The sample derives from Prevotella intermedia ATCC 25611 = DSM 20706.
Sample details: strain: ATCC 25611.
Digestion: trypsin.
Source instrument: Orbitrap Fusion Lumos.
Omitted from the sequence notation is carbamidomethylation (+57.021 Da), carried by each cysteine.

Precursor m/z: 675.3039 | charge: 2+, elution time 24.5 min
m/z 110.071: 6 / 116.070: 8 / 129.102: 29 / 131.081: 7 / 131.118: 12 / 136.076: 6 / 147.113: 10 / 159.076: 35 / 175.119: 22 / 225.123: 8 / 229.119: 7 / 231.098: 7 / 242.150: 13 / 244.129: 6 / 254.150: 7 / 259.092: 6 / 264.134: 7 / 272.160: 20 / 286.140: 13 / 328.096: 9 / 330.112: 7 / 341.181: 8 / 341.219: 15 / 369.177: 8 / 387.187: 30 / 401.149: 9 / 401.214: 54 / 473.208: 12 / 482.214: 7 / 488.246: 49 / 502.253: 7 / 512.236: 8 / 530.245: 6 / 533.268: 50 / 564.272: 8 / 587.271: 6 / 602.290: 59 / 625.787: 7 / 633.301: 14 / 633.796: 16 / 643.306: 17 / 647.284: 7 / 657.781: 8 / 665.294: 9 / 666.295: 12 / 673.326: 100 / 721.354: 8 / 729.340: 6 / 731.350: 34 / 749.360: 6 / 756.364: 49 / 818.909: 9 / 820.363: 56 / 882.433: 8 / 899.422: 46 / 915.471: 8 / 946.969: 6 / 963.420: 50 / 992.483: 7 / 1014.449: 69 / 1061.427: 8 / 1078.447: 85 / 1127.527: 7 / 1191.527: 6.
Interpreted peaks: y1 +R = 175.119, y3 +PE = 401.214, y4 +S = 488.246, y5 +N = 602.290, y6 +A = 673.326, y7 +M[Oxidation] = 820.363, y8 +E[Methyl] = 963.420, y8++ = 482.214, y9 +D = 1078.447, y10 +L = 1191.527, b2 +TG = 159.076, b3 +L = 272.160, b4 +D = 387.187, b5 +E[Methyl] = 530.245, y7-CH4SO = 756.364, y8-CH4SO = 899.422, y8-H2O++ = 473.208, y9-CH4SO = 1014.449, y9-NH3 = 1061.427, y10-CH4SO = 1127.527, b3-H2O = 254.150, b4-H2O = 369.177, b5-H2O = 512.236, a2 = 131.081, a5 = 502.253, p-CH4SO++ = 643.306, p-H2O++ = 666.295, internal-LD = 229.119, internal-DE[Methyl]-CO = 231.098, internal-DE[Methyl] = 259.092, internal-GLD = 286.140
Top hit: TGLDE[Methyl]M[Oxidation]ANSPER
P(correct): 0.90
Also possible: none in contention
Elemental formula: C53H88N16O23S
Error: +0.3 ppm
Matched intensity: 70%
Bonds covered: 9 of 11
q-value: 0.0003
Precursor neutral mass: 1348.593 Da